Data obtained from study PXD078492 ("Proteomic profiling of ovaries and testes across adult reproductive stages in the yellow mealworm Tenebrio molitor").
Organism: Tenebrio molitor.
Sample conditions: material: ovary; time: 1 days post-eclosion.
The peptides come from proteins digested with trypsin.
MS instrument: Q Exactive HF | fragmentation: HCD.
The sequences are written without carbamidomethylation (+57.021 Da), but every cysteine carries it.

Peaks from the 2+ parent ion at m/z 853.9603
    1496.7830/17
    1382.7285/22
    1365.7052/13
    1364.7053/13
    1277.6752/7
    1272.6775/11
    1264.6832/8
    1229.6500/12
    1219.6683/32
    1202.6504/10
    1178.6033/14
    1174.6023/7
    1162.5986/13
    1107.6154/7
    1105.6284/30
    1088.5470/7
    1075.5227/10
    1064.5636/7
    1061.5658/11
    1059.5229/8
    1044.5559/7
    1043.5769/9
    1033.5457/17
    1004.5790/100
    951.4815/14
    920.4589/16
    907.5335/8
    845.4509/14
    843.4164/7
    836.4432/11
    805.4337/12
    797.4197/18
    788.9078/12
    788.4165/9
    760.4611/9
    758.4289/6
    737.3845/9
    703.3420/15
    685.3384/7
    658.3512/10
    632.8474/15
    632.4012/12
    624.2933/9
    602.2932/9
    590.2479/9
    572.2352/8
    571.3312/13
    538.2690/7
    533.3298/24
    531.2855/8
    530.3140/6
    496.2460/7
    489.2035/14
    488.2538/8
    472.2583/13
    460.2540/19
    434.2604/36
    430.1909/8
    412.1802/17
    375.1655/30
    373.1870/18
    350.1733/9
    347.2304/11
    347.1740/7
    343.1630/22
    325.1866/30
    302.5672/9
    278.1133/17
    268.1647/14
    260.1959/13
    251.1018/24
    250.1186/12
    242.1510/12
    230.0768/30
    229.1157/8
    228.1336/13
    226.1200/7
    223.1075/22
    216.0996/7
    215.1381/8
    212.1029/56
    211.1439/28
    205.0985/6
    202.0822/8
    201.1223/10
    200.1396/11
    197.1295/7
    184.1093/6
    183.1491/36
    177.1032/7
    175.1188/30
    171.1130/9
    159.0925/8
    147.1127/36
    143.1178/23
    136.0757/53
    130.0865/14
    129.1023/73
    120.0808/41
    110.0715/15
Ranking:
1. LPNYNTPFQVVSSLK [confident]
Elemental formula: C79H123N19O23; Theoretical neutral mass: 1705.9039 Da; Intensity explained: 61%; Bond coverage: 14 of 14; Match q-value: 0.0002; Protein match: Apolipophorin (GEV33_014302, A0A8J6LD42); Residues: 1366-1380; Organism: Tenebrio molitor; Measured neutral mass: 1705.906 Da; Residues whose order the peaks leave open: none
Annotation: {"immonium F": 120.0808, "y1-H2O": 129.1023, "y1-NH3": 130.0865, "immonium Y": 136.0757, "y1": 147.1127, "a2": 183.1491, "PN-CO internal": 184.1093, "QV-CO internal": 200.1396, "SL internal": 201.1223, "b2": 211.1439, "PN internal": 212.1029, "NT internal": 216.0996, "QV internal": 228.1336, "NY-CO internal": 250.1186, "y2": 260.1959, "NY internal": 278.1133, "b3": 325.1866, "y3": 347.2304, "PFQ internal": 373.1870, "PNY internal": 375.1655, "y4": 434.2604, "a4": 460.2540, "PFQV internal": 472.2583, "b4": 488.2538, "y5": 533.3298, "b5": 602.2932, "y6": 632.4012, "b6-H2O": 685.3384, "b6": 703.3420, "y7": 760.4611, "y14-H2O^2+": 788.4165, "y14-NH3^2+": 788.9078, "y14^2+": 797.4197, "precursor-NH3^2+": 845.4509, "y8": 907.5335, "y9": 1004.5790, "b9": 1075.5227, "y10": 1105.6284, "b10": 1174.6023, "y11-NH3": 1202.6504, "y11": 1219.6683, "y12-H2O": 1364.7053, "y12-NH3": 1365.7052, "y12": 1382.7285, "y13": 1496.7830}